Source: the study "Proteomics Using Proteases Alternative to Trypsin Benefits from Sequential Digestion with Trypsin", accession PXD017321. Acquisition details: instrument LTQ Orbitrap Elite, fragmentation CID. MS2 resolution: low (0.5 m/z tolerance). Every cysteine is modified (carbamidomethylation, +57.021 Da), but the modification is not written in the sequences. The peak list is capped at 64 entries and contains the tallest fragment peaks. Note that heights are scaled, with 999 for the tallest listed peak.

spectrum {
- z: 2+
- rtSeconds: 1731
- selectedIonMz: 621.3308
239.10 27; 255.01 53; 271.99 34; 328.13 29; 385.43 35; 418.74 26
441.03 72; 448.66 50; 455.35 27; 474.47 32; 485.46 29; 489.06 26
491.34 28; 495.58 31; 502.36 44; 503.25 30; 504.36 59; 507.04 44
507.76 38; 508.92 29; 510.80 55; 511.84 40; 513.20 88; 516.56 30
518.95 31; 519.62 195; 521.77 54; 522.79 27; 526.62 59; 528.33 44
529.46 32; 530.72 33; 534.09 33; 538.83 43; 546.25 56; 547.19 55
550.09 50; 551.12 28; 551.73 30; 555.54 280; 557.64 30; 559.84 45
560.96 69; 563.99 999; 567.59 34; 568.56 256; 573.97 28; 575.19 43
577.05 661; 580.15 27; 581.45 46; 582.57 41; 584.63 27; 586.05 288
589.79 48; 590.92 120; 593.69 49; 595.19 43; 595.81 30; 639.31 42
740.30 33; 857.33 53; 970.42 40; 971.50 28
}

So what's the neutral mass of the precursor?
It comes to 1240.647 Da, via (m/z − 1.00728) × 2.

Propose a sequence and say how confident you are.
DRLSMHRQKA, probability 99%

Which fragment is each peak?
502.36: y_4, 639.31: y_5 +H, 563.99: y_9++, 271.99: b_2 +DR, 740.30: b_6, 513.20: b_8++ +RQ, 577.05: b_9++ +K, 255.01: b_2-NH3, 455.35: b_4-NH3